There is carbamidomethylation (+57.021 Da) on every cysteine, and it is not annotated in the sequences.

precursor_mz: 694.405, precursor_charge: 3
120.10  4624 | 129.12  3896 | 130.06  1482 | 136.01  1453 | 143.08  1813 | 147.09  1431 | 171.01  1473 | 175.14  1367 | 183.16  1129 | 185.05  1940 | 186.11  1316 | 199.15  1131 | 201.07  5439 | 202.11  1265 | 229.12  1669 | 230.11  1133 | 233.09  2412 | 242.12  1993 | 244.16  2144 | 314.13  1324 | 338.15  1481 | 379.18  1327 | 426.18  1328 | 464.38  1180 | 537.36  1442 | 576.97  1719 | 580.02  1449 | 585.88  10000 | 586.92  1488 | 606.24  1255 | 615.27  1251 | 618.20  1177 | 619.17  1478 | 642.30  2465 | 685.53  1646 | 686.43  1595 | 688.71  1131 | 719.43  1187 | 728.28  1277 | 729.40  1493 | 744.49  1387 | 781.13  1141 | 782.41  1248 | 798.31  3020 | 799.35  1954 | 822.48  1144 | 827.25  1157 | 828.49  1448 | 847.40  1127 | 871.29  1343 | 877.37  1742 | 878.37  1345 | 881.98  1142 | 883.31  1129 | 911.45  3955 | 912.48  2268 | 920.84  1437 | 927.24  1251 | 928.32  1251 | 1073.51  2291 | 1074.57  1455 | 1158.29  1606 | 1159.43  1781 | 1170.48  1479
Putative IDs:
- KLAISIGDIPPEQIFSKPK: 99%
Mods: none
Molecular formula: C97H161N23O27
Calculated mass: 2080.1932 Da
Intensity explained: 46%
Backbone bonds with an ion: 11 of 18
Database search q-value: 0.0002
Peak labels: {"Imm-F": 120.10, "y1-H2O": 129.12, "y1": 147.09, "b2": 242.12, "y2": 244.16, "b4": 426.18, "y9++": 537.36, "y10++": 585.88, "y5": 606.24, "y11++": 642.30, "y6": 719.43, "y13++": 728.28, "b14-H2O++": 729.40, "b8": 798.31, "b8 isotope": 799.35, "y15++": 828.49, "y7": 847.40, "b9": 911.45, "b9 isotope": 912.48, "y9": 1073.51, "y9 isotope": 1074.57, "y10": 1170.48}

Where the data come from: The study's record names Drosophila melanogaster and Homo sapiens. The sample was digested using trypsin. The spectra were recorded on Orbitrap Fusion. Fragment masses are of low resolution, good to about 0.5 m/z.